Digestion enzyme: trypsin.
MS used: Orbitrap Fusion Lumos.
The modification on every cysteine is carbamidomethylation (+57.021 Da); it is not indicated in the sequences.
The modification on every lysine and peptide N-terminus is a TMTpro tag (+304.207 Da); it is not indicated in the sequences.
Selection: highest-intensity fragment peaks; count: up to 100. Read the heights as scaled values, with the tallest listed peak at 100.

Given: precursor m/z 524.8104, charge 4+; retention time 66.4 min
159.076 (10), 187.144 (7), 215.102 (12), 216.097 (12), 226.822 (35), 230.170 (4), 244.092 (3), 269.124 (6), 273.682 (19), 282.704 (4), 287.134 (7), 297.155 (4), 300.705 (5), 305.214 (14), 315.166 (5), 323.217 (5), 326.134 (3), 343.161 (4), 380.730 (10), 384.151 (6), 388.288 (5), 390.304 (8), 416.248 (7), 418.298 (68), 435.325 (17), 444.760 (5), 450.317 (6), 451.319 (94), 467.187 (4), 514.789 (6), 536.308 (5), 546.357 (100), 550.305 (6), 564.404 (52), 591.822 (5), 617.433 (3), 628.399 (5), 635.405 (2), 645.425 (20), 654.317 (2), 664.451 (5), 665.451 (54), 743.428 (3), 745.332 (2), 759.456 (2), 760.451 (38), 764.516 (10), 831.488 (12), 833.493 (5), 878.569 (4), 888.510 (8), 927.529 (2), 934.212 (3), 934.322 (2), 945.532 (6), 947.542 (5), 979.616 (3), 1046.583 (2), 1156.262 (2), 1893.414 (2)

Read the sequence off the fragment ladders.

The precursor m/z of 524.8104 at charge 4+ translates to a neutral mass of 2095.212 Da.

y ions in order from the C-terminus, measured from water plus a proton (19.018):
y1 451.319: +432.301 = K(+304.21)
y2 564.404: +113.085 = L/I
y3 665.451: +101.047 = T
y4 764.516: +99.065 = V
y5 878.569: +114.053 = N
y6 979.616: +101.047 = T
MH+ - last y ion: 1116.60 = an unresolved gap

b ladder, read from the N-terminal end, beginning with a proton (1.007):
b1 418.298: +417.291 = L/I with the terminal +304.21
b2 546.357: +128.059 = Q
b3 645.425: +99.068 = V
b4 760.451: +115.026 = D
b5 831.488: +71.037 = A
b6 888.510: +57.022 = G
b7 945.532: +57.022 = G
b8 1046.583: +101.051 = T

Joining the ladders at b 1046.583 and y 979.616: 71.03 = A

Sequence matched: LQVDAGGTATNVTLK (theoretical mass 2095.213 Da). The mass differences alone cannot distinguish L from I.

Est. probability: 99%
Peak labels: 159.076 = internal GT, 215.102 = internal VD, 216.097 = internal TN, 244.092 = internal DAG, 269.124 = internal ATN-H2O, 282.704 = y2 2+, 287.134 = internal ATN, 297.155 = internal TNV-H2O, 305.214 = cleaved tag, 315.166 = internal TNV, 343.161 = internal QVD, 390.304 = a1, 418.298 = b1, 451.319 = y1, 546.357 = b2, 564.404 = y2, 617.433 = a3, 628.399 = b3-NH3, 645.425 = b3, 665.451 = y3, 743.428 = b4-NH3, 760.451 = b4, 764.516 = y4, 831.488 = b5, 878.569 = y5, 888.510 = b6, 927.529 = b7-H2O, 945.532 = b7, 979.616 = y6, 1046.583 = b8